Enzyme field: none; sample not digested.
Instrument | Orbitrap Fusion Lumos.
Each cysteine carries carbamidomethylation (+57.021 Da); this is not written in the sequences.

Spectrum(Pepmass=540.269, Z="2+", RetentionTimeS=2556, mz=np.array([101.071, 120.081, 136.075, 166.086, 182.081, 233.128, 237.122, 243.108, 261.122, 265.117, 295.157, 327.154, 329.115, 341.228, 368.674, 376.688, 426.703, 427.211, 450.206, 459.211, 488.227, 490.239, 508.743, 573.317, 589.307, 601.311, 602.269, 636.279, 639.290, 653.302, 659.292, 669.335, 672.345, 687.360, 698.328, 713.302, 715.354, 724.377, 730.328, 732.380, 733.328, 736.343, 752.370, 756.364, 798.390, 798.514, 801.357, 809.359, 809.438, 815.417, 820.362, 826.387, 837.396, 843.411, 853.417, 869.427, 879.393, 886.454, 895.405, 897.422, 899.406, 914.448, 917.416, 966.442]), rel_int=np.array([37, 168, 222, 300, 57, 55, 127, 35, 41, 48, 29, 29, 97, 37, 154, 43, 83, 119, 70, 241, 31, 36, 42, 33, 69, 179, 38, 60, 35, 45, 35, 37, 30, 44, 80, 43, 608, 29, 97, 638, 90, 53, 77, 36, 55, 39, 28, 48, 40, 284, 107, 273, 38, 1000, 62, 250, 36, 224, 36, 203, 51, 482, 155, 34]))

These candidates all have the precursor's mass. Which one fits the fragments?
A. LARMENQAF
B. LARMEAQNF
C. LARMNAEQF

(A)

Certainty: 0.99
Ions assigned: y(1) (166.086), y(2) (237.122), y(7) (895.405), y(8) (966.442), b(3) (341.228), b(5) (601.311), b(6) (715.354), b(7) (843.411), b(8) (914.448), b(6)-NH3 (698.328), b(7)-NH3 (826.387), b(8)-NH3 (897.422), a(5) (573.317), a(6) (687.360), a(7) (815.417), a(8) (886.454), int. NQ (243.108), int. ARME (488.227), imm(Q) (101.071), imm(F) (120.081)
Likely interfering peptide: YPSPHAVM(ox)Y/2 at m/z 540.74, with y(1) (182.081), b(2) (261.122), y(2) (329.115), y(5) (636.279), b(6) (653.302), y(6) (733.328), b(7) (752.370), y(7) (820.362), b(8) (899.406), y(8) (917.416)